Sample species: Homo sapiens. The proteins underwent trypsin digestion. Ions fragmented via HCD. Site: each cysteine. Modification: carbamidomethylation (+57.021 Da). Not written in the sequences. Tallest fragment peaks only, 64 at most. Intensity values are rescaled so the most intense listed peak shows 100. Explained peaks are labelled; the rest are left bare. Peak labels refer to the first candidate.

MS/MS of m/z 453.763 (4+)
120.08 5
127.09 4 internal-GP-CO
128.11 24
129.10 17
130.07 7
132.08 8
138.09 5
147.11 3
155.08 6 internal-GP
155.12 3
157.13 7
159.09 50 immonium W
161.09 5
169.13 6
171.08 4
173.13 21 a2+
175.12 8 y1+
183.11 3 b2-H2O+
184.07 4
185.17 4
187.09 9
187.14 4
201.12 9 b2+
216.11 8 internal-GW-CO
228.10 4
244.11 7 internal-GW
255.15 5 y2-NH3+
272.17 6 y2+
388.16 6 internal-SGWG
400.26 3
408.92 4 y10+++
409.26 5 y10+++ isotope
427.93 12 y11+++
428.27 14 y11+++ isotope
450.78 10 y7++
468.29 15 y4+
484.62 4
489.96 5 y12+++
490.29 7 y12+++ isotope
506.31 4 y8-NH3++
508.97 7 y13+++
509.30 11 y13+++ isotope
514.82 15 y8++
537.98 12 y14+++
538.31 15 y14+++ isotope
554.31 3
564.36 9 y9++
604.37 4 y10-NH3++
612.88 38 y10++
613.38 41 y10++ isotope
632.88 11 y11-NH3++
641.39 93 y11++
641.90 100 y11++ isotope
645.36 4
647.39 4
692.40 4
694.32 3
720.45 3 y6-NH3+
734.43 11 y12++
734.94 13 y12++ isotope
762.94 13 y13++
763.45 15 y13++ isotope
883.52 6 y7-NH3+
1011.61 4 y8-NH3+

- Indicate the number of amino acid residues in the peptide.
  Residue count: 16.

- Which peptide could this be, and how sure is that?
  VTSGWGPVKYLRPVPR [secure, 99%]

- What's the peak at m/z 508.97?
  The annotation at m/z 508.97 is y13+++, which stands for the last 13 residues (GWGPVKYLRPVPR), charge 3+.